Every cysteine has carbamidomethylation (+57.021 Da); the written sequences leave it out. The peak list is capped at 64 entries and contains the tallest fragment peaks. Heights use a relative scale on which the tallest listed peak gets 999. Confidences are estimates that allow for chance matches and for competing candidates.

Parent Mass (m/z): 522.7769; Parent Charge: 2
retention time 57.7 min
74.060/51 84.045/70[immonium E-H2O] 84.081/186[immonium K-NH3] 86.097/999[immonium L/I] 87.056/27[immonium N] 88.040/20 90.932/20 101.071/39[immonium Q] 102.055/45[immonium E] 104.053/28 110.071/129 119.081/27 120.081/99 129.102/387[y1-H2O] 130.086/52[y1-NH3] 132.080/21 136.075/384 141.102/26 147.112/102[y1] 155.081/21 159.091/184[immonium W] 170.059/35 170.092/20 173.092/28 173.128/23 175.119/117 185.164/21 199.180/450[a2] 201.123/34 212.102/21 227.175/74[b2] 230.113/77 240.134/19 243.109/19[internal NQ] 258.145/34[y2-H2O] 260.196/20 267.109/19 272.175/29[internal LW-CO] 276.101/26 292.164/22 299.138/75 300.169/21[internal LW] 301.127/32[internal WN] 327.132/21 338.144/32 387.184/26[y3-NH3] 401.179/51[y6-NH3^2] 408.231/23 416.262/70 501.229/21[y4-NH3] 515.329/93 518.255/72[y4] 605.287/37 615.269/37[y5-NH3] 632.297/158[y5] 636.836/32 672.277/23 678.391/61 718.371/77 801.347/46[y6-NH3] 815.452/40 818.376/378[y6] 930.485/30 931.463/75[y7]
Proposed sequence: LLWNNQEK (99%)
Modified residues: none
Chemical formula: C47H73N13O14
Mass error: -0.7 ppm
Matched intensity: 65%
Cleavages seen: 5 of 7
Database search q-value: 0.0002
Neutral mass: 1043.539 Da

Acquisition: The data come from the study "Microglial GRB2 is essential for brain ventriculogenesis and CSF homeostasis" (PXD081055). The origin of the sample is Mus musculus. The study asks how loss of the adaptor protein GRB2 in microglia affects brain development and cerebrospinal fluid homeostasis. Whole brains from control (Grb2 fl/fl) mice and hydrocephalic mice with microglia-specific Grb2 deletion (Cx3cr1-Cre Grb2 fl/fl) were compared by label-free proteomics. Sample conditions: material: whole brain; genotype: microglia-specific Grb2 knockout (Cx3cr1-Cre Grb2 fl/fl); health: hydrocephalus. Proteins were digested with trypsin. MS2 spectra: HCD, acquired on Q Exactive Plus.